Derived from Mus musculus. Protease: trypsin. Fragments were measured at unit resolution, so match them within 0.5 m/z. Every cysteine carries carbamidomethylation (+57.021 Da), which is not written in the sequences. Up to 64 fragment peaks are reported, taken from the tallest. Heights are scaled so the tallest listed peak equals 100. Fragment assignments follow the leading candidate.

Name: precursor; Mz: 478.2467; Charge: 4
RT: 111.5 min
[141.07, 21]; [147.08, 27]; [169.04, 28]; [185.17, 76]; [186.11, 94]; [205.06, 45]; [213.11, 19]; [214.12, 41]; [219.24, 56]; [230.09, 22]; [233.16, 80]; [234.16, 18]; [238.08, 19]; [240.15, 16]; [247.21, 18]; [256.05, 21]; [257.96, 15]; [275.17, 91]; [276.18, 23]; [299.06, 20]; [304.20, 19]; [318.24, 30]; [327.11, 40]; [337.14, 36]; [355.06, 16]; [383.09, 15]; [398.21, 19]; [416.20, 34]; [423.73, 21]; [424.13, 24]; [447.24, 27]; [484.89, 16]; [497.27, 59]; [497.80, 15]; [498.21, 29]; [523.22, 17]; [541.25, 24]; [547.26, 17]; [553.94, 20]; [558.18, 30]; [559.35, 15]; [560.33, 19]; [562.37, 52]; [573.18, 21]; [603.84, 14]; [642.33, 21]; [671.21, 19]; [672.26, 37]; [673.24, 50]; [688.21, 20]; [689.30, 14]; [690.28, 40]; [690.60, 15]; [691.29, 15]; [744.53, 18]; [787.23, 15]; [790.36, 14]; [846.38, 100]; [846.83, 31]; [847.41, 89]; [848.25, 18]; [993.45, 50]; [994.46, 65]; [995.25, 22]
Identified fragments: y1 = 147.08, a2 = 186.11, b2 = 214.12, y2 = 275.17, y8(2+) = 423.73, y4 = 447.24, y9(2+) = 497.27, y10(2+) = 553.94, b6 = 558.18, y5 = 562.37, b7-NH3 = 688.21, y6 = 690.28, y8 = 846.38, y9 = 993.45
Peptide candidates:
1. NVDGTAFVIFGVQDGDKK (confidence 99%)
Modified residues: none
Chemical formula: C85H132N22O28
Backbone bonds with an ion: 10 of 17
Species: Mus musculus
Neutral mass: 1908.958 Da